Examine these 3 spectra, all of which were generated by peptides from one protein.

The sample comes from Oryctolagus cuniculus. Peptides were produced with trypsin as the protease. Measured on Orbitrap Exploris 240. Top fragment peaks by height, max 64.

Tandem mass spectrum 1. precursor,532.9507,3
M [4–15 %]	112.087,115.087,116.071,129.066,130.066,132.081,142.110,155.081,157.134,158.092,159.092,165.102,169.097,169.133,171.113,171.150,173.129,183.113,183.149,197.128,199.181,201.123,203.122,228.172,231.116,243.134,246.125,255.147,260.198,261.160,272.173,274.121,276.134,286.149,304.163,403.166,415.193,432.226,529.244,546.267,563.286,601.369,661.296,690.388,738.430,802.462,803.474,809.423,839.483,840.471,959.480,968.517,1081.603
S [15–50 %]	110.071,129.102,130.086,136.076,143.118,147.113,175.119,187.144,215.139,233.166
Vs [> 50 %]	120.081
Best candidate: IESWLETHALLER
Assignment confidence: confident
Annotation: y1 at 175.119, Imm-H at 110.071, a2 at 215.139, Imm-W at 159.092, y8 at 968.517, b2 at 243.134, y5 at 601.369, y2-H2O at 286.149, y2 at 304.163, internal ESW at 403.166, y1-NH3 at 158.092, y9 at 1081.603, y6 at 738.430, y7 at 839.483, Imm-R-NH3 at 112.087

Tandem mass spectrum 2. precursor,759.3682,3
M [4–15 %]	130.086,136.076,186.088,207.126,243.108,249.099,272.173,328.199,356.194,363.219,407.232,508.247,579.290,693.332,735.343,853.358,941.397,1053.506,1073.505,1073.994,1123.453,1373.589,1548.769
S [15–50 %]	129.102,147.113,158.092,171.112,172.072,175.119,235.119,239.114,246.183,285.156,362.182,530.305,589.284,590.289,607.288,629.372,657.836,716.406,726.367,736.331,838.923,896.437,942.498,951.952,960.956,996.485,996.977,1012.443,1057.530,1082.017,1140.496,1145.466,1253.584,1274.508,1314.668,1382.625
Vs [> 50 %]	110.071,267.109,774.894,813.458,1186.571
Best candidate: IGNAEDGAPHKEDEPSVGQVAR
Assignment confidence: confident
Annotation: y8 at 813.458, y14++ at 774.894, Imm-H at 110.071, y11 at 1186.571, y12 at 1314.668, y16++ at 838.923, y9 at 942.498, y21++ at 1082.017, y17++ at 896.437, b3 at 285.156, y5 at 530.305, y10 at 1057.530, y18++ at 960.956, internal PH at 235.119, internal PHKEDE at 736.331, y1 at 175.119, y7 at 716.406, y13++ at 726.367, b2 at 171.112, y19++ at 996.485, internal GN at 172.072, y1-NH3 at 158.092, internal PHKED at 607.288, y12++ at 657.836, y6 at 629.372, y18-H2O++ at 951.952, y8++ at 407.232, y14 at 1548.769, y20++ at 1053.506, internal GNA at 243.108, internal NA at 186.088, internal PH-CO at 207.126, b4 at 356.194, y3-NH3 at 328.199, b11-NH3 at 1073.505

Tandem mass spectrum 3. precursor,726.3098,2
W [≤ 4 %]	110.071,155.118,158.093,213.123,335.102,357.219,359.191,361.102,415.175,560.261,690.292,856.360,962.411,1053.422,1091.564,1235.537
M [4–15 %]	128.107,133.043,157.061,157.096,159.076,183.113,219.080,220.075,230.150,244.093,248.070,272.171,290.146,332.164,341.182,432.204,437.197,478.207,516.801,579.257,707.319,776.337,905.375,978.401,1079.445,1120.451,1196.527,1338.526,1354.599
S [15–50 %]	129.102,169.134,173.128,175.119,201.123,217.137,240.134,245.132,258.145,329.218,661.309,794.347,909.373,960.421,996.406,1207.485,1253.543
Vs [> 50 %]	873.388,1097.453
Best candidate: IMSC[Carbamidomethyl]SPDTQC[Carbamidomethyl]PR
Assignment confidence: confident
Annotation: y7 at 873.388, y10 at 1207.485, a2 at 217.137, y8 at 960.421, y5 at 661.309, y1 at 175.119, b2 at 245.132, y9 at 1120.451, y6 at 776.337, y2 at 272.171, y7++ at 437.197, Imm-C(cam) at 133.043, y3 at 432.204, y11 at 1338.526, b3 at 332.164, y4 at 560.261, y7-NH3 at 856.360, y3-NH3 at 415.175, y1-NH3 at 158.093, internal SC[Carbamidomethyl]S at 335.102

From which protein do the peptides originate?
(E3-independent) E2 ubiquitin-conjugating enzyme (UBE2O, G1U3G0).

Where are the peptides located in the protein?
IMSCSPDTQCPR (558-569), IGNAEDGAPHKEDEPSVGQVAR (823-844), IESWLETHALLER (1296-1308).

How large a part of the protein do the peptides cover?
47 of 1446 residues; coverage 3%.